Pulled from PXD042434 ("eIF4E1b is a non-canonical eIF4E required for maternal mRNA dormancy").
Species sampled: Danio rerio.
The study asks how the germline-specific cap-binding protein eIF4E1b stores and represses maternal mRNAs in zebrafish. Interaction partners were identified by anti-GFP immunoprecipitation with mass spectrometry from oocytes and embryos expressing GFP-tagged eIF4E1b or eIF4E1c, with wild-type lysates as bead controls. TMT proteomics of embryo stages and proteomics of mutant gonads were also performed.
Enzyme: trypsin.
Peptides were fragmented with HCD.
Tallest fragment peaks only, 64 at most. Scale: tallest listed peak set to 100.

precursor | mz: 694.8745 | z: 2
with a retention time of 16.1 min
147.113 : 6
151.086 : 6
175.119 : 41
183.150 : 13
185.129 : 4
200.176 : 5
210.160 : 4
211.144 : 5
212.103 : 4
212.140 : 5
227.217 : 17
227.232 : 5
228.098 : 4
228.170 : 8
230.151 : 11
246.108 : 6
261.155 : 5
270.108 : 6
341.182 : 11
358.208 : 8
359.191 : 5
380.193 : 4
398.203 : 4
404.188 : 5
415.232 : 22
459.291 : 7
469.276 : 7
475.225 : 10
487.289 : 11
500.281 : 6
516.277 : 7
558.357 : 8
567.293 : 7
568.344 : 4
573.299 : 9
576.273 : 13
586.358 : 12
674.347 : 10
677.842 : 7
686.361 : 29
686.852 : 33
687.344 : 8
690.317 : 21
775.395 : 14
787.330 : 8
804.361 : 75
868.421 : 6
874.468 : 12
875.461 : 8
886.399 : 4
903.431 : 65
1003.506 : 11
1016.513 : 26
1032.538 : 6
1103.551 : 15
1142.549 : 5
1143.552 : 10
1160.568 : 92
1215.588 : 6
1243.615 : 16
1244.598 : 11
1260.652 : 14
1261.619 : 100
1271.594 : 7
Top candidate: KVGTEVTTGTGPNK
Reliability: firm, 99%
Alternative assignments: none
Modified residues: none; Elemental formula: C58H101N17O22; Monoisotopic mass: 1387.7307 Da; Intensity explained: 22%; Bond coverage: 12 of 13; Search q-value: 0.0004; Protein: Double-stranded RNA-binding protein Staufen homolog 2 (stau2, Q7ZW47); Position in protein: 345-358; Organism: Danio rerio; Order not fixed by the main ion series: G3-T4
Ion assignments:
- y1, 147.11
- y2, 261.16
- y3, 358.21
- y4, 415.23
- y5, 516.28
- y6, 573.30
- y7, 674.35
- y8, 775.40
- y9, 874.47
- y10, 1003.51
- y13, 1260.65
- b2, 228.17
- y3-NH3, 341.18
- y4-NH3, 398.20
- y13-NH3, 1243.62
- b2-H2O, 210.16
- b2-NH3, 211.14
- a2, 200.18
- precursor-NH3²⁺, 686.36
- internal VTTG, 359.19